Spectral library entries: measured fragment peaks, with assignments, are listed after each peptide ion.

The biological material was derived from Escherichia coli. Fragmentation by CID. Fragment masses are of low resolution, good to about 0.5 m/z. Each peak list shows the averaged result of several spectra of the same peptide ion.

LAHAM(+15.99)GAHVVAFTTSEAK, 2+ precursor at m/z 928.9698
<pre>
m_z 897.1 | h 100
m_z 898.1 | h 77
m_z 837.2 | h 32 | ann y16++
m_z 805.2 | h 30 | ann b8
m_z 854.4 | h 16 | ann y8
m_z 1189.5 | h 15 | ann y11
m_z 1317.8 | h 14 | ann y13
m_z 953.5 | h 12 | ann y9
m_z 888.2 | h 12
m_z 1003.5 | h 12 | ann b10
m_z 911.4 | h 11
m_z 1074.5 | h 11 | ann b11
m_z 783.4 | h 10 | ann y7
m_z 855.7 | h 10
m_z 904.4 | h 10 | ann b9
m_z 636.3 | h 10 | ann y6
m_z 840.5 | h 8
m_z 1190.6 | h 8 | ann y11 isotope
m_z 905.5 | h 8
m_z 912.0 | h 8
m_z 1052.5 | h 8 | ann y10
m_z 1400.6 | h 7
m_z 1318.7 | h 7 | ann y13 isotope
m_z 811.6 | h 7
m_z 838.1 | h 6
m_z 768.6 | h 6
m_z 806.0 | h 6
m_z 823.4 | h 6
m_z 741.3 | h 6
m_z 1222.5 | h 6
m_z 827.7 | h 6
m_z 806.5 | h 6
m_z 954.4 | h 5 | ann y9 isotope
m_z 939.6 | h 5
m_z 1004.5 | h 5 | ann b10 isotope
m_z 1157.8 | h 5
m_z 1053.5 | h 5 | ann y10 isotope
m_z 856.2 | h 5
m_z 875.7 | h 5
m_z 1401.7 | h 5
m_z 535.5 | h 4
m_z 1158.7 | h 4
m_z 1465.7 | h 4 | ann y14 isotope
m_z 1535.8 | h 4 | ann y15
m_z 1221.1 | h 4
m_z 828.4 | h 4
m_z 841.6 | h 4
m_z 604.4 | h 4
m_z 668.3 | h 4 | ann b7
m_z 1464.6 | h 4 | ann y14
m_z 1471.5 | h 4
m_z 611.6 | h 4
m_z 434.3 | h 4 | ann y4
m_z 819.7 | h 4
m_z 538.0 | h 4
m_z 1472.6 | h 4
m_z 940.6 | h 4
m_z 784.4 | h 3 | ann y7 isotope
m_z 824.3 | h 3
m_z 733.2 | h 3
m_z 1536.9 | h 3 | ann y15 isotope
m_z 662.2 | h 3
m_z 720.0 | h 3
m_z 879.5 | h 3
m_z 393.2 | h 3 | ann b4
m_z 1075.2 | h 3
m_z 758.5 | h 3
m_z 747.0 | h 3
m_z 864.8 | h 3
m_z 787.4 | h 3 | ann b8-H2O
m_z 476.3 | h 3
m_z 812.4 | h 3
m_z 889.2 | h 2
m_z 540.5 | h 2
m_z 637.5 | h 2
m_z 736.5 | h 2
m_z 792.5 | h 2
m_z 322.4 | h 2
m_z 872.6 | h 2
m_z 1639.6 | h 2
m_z 304.4 | h 2
m_z 1319.8 | h 2
m_z 821.0 | h 2
m_z 1260.7 | h 2 | ann y12
m_z 894.6 | h 2
m_z 1037.7 | h 2
m_z 1575.8 | h 2
m_z 714.8 | h 2
m_z 1240.7 | h 2
m_z 420.2 | h 2
m_z 1710.2 | h 2
m_z 652.9 | h 2
m_z 669.4 | h 2 | ann b7 isotope
m_z 1640.7 | h 2
m_z 720.6 | h 2
m_z 764.2 | h 2
m_z 891.1 | h 2
m_z 533.3 | h 2
m_z 728.4 | h 2
m_z 347.4 | h 2
</pre>
Reliability: confident

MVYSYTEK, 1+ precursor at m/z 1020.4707
<pre>
m_z 1002.3 | h 100 | ann precursor-H2O
m_z 790.2 | h 73 | ann y6
m_z 1002.0 | h 68
m_z 1003.3 | h 55
m_z 627.2 | h 50 | ann y5
m_z 1003.0 | h 33
m_z 463.1 | h 29 | ann b4-H2O
m_z 377.2 | h 28 | ann y3
m_z 856.2 | h 26 | ann b7-H2O
m_z 675.0 | h 25
m_z 791.2 | h 24
m_z 626.9 | h 23
m_z 727.2 | h 19 | ann b6-H2O
m_z 540.1 | h 19 | ann y4
m_z 693.1 | h 17
m_z 726.9 | h 17
m_z 838.2 | h 16
m_z 692.8 | h 15
m_z 626.2 | h 14 | ann b5-H2O
m_z 563.9 | h 14
m_z 772.2 | h 14 | ann y6-H2O
m_z 625.9 | h 13
m_z 874.1 | h 13 | ann b7
m_z 984.2 | h 11
m_z 593.8 | h 10
m_z 628.2 | h 10
m_z 857.2 | h 10 | ann b7-H2O isotope
m_z 855.5 | h 10
m_z 790.9 | h 10
m_z 745.3 | h 10 | ann b6
m_z 985.3 | h 9
m_z 522.1 | h 9 | ann y4-H2O
m_z 627.9 | h 9
m_z 744.8 | h 8
m_z 545.9 | h 8
m_z 644.2 | h 8 | ann b5
m_z 609.0 | h 8
m_z 481.1 | h 8
m_z 709.1 | h 8
m_z 1001.5 | h 8
m_z 976.3 | h 7
m_z 657.8 | h 7
m_z 1000.3 | h 7
m_z 576.0 | h 7
m_z 676.0 | h 7
m_z 363.8 | h 7
m_z 541.1 | h 7 | ann y4 isotope
m_z 316.1 | h 7
m_z 464.8 | h 7
m_z 875.3 | h 6
m_z 558.8 | h 6
m_z 464.1 | h 6
m_z 334.0 | h 6
m_z 444.9 | h 6
m_z 772.5 | h 6
m_z 606.0 | h 6
m_z 746.2 | h 6 | ann b6 isotope
m_z 592.2 | h 6
m_z 975.5 | h 6
m_z 685.2 | h 6
m_z 394.1 | h 6
m_z 523.1 | h 6
m_z 378.1 | h 6 | ann y3 isotope
m_z 838.5 | h 6
m_z 564.9 | h 6
m_z 829.2 | h 5
m_z 593.4 | h 5
m_z 757.1 | h 5
m_z 693.8 | h 5
m_z 694.1 | h 5
m_z 977.3 | h 5
m_z 839.2 | h 5
m_z 463.8 | h 5
m_z 364.1 | h 5
m_z 711.1 | h 5
m_z 608.1 | h 5
m_z 594.8 | h 5
m_z 728.2 | h 5 | ann b6-H2O isotope
m_z 775.5 | h 5
m_z 333.3 | h 5
m_z 396.0 | h 5
m_z 710.1 | h 5
m_z 598.1 | h 5
m_z 349.1 | h 5
m_z 666.4 | h 5
m_z 446.9 | h 5
m_z 515.2 | h 5
m_z 428.1 | h 5
m_z 551.1 | h 5
m_z 616.3 | h 5
m_z 679.4 | h 5
m_z 442.9 | h 5
m_z 496.9 | h 5
m_z 725.2 | h 5
m_z 658.8 | h 4
m_z 754.7 | h 4
m_z 811.1 | h 4
m_z 773.0 | h 4
m_z 599.0 | h 4
m_z 495.0 | h 4
</pre>
Reliability: confident

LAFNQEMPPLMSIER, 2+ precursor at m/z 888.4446
<pre>
m_z 942.5 | h 100 | ann y8
m_z 943.5 | h 48 | ann y8 isotope
m_z 1073.5 | h 19 | ann y9
m_z 817.4 | h 18 | ann b7-NH3
m_z 834.3 | h 16 | ann b7
m_z 1074.5 | h 10 | ann y9 isotope
m_z 701.6 | h 10
m_z 944.5 | h 10
m_z 1202.4 | h 9 | ann y10
m_z 504.3 | h 8 | ann y4
m_z 818.2 | h 8
m_z 686.3 | h 6 | ann b6-NH3
m_z 635.3 | h 6 | ann y5
m_z 1203.5 | h 5 | ann y10 isotope
m_z 835.4 | h 5 | ann b7 isotope
m_z 816.2 | h 5 | ann b7-H2O
m_z 800.4 | h 5
m_z 758.4 | h 4
m_z 703.3 | h 4 | ann b6
m_z 845.5 | h 4 | ann y7
m_z 1272.5 | h 4 | ann b11
m_z 687.3 | h 4
m_z 796.6 | h 4 | ann y13++
m_z 1141.4 | h 3 | ann b10
m_z 799.4 | h 3
m_z 1330.7 | h 3 | ann y11
m_z 669.3 | h 3
m_z 967.3 | h 3
m_z 670.3 | h 3
m_z 1075.5 | h 3
m_z 574.2 | h 2 | ann b5
m_z 557.1 | h 2 | ann b5-NH3
m_z 676.3 | h 2
m_z 819.2 | h 2
m_z 1273.6 | h 2 | ann b11 isotope
m_z 801.4 | h 2
m_z 789.5 | h 2
m_z 556.2 | h 2
m_z 723.3 | h 2
m_z 787.7 | h 2
m_z 650.3 | h 2
m_z 1331.6 | h 2 | ann y11 isotope
m_z 685.2 | h 2
m_z 836.3 | h 2
m_z 846.5 | h 2 | ann y7 isotope
m_z 636.2 | h 2 | ann y5 isotope
m_z 704.3 | h 2 | ann b6 isotope
m_z 788.5 | h 2
m_z 741.5 | h 1
m_z 505.4 | h 1 | ann y4 isotope
m_z 668.4 | h 1
m_z 806.7 | h 1
m_z 688.3 | h 1
m_z 782.4 | h 1
m_z 575.2 | h 1
m_z 1601.8 | h 1
m_z 651.3 | h 1
m_z 857.8 | h 1
m_z 658.2 | h 1
m_z 772.4 | h 1
m_z 1142.5 | h 1 | ann b10 isotope
m_z 1184.6 | h 1
m_z 924.5 | h 1
m_z 1255.4 | h 1
m_z 721.4 | h 1
m_z 503.3 | h 1
m_z 540.2 | h 1
m_z 768.3 | h 1
m_z 417.3 | h 1
m_z 1445.7 | h 1
</pre>
Reliability: confident